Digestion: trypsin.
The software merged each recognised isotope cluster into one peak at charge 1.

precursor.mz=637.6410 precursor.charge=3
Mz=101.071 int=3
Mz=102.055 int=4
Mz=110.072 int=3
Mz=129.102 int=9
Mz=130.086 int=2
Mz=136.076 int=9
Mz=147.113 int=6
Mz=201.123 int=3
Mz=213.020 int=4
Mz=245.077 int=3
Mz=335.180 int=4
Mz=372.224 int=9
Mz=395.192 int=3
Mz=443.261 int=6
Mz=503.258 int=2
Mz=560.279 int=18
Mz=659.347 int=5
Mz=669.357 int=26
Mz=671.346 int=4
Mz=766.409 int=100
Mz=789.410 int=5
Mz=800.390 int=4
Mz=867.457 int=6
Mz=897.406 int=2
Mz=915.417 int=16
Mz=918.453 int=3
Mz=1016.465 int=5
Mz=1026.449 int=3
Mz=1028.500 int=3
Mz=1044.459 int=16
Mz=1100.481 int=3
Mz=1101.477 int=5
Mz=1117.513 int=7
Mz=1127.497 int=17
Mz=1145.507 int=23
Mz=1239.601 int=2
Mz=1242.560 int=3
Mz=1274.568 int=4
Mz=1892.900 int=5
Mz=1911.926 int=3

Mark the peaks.
* 101.071 = imm(Q)
* 102.055 = imm(E)
* 129.102 = y1-H2O+
* 130.086 = y1-NH3+
* 147.113 = y1+
* 245.077 = internal DE
* 335.180 = y6++
* 372.224 = y3+
* 395.192 = internal PPEA
* 443.261 = y4+
* 669.357 = y6+
* 671.346 = b6+
* 766.409 = y7+
* 800.390 = b7+
* 867.457 = y8+
* 897.406 = b8-H2O+
* 915.417 = b8+
* 1016.465 = a9+
* 1026.449 = b9-H2O+
* 1044.459 = b9+
* 1117.513 = a10+
* 1127.497 = b10-H2O+
* 1145.507 = b10+
* 1242.560 = b11+

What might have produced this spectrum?
GKDRVDEDETPPEAPQK (99%)

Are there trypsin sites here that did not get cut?
2 in total, after K2 and R4.

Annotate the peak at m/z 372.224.
The peak at m/z 372.224 belongs to y3+, i.e. the last 3 residues (PQK), charge 1+.

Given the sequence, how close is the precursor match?
Computed m/z 637.6412, giving -0.3 ppm error.

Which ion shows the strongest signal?
What appears at m/z 766.409 is y7+, namely the last 7 residues (PPEAPQK), charge 1+.